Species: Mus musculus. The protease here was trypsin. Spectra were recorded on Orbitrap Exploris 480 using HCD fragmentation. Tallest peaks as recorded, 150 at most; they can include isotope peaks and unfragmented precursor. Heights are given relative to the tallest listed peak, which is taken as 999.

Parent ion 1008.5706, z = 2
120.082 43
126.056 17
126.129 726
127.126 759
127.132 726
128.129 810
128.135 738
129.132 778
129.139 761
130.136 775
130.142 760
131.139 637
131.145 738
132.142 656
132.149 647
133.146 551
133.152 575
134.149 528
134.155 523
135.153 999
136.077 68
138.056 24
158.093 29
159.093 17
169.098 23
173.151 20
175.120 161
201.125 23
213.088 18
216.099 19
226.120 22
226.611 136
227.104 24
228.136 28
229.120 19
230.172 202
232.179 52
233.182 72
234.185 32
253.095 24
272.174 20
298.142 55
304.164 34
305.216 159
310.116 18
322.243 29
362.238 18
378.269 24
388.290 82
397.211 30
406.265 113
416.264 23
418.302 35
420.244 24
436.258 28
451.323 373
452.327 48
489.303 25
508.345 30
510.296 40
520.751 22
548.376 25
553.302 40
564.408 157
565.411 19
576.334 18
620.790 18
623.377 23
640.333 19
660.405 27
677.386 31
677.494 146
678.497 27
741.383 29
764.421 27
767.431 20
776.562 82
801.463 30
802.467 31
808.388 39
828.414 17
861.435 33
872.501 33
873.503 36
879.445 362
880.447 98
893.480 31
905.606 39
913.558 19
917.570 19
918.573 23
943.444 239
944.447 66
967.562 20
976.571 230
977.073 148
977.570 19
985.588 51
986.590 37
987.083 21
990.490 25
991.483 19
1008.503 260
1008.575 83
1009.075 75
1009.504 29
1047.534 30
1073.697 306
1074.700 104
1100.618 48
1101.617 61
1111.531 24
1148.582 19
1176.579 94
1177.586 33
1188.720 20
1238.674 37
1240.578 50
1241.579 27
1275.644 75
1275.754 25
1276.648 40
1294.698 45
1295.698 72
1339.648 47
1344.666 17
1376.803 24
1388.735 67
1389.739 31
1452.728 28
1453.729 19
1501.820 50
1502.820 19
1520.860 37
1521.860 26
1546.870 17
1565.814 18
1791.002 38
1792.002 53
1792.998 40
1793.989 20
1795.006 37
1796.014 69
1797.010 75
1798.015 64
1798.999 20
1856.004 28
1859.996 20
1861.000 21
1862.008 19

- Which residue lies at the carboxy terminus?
  Residue: lysine (K).

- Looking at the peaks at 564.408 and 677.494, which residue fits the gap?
  Taking the difference yields 113.086, in agreement with leucine or isoleucine (L/I), residue mass 113.084.

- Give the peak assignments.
  451.323 [y1 +K(tmtpro)], 564.408 [y2 +I], 677.494 [y3 +L], 776.562 [y4 +V], 905.606 [y5 +E], 1073.697 [y7 +PA], 1188.720 [y8 +D], 1275.754 [y9 +S], 1376.803 [y10 +T], 406.265 [b1 +(tmtpro)-T], 553.302 [b2 +M(ox)], 640.333 [b3 +S], 741.383 [b4 +T], 828.414 [b5 +S], 943.444 [b6 +D], 1111.531 [b8 +PA], 1240.578 [b9 +E], 1339.648 [b10 +V], 1452.728 [b11 +L], 1565.814 [b12 +I], 1546.870 [y12-CH4SO], 489.303 [b2-CH4SO], 576.334 [b3-CH4SO], 677.386 [b4-CH4SO], 764.421 [b5-CH4SO], 879.445 [b6-CH4SO], 1047.534 [b8-CH4SO], 1176.579 [b9-CH4SO], 1275.644 [b10-CH4SO], 1388.735 [b11-CH4SO], 1501.820 [b12-CH4SO], 378.269 [a1], 976.571 [precursor-CH4SO^2], 1008.575 [precursor^2], 298.142 [internal PAE], 397.211 [internal PAEV], 510.296 [internal PAEVL], 623.377 [internal PAEVLI], 305.216 [whole tag], 126.129 [reporter], 127.126 [reporter], 127.132 [reporter], 128.129 [reporter], 128.135 [reporter], 129.132 [reporter], 129.139 [reporter], 130.136 [reporter], 130.142 [reporter], 131.139 [reporter], 131.145 [reporter], 132.142 [reporter], 132.149 [reporter], 133.146 [reporter], 133.152 [reporter], 134.149 [reporter], 134.155 [reporter], 135.153 [reporter], 452.327 [y1 M+1], 565.411 [y2 M+1], 678.497 [y3 M+1], 880.447 [b6-CH4SO M+1], 944.447 [b6 M+1], 977.073 [precursor-CH4SO^2 M+1], 977.570 [precursor-CH4SO^2 M+2], 1009.075 [precursor^2 M+1], 1074.700 [y7 M+1], 1177.586 [b9-CH4SO M+1], 1241.579 [b9 M+1], 1276.648 [b10-CH4SO M+1], 1389.739 [b11-CH4SO M+1], 1453.729 [b11 M+1], 1502.820 [b12-CH4SO M+1]

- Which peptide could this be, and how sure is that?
  (tmtpro)-TM(ox)STSDPAEVLIK(tmtpro)
Estimated probability: 0.99
Not ruled out: none found

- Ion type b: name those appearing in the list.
  b1, b2, b3, b4, b5, b6, b8, b9, b10, b11 and b12.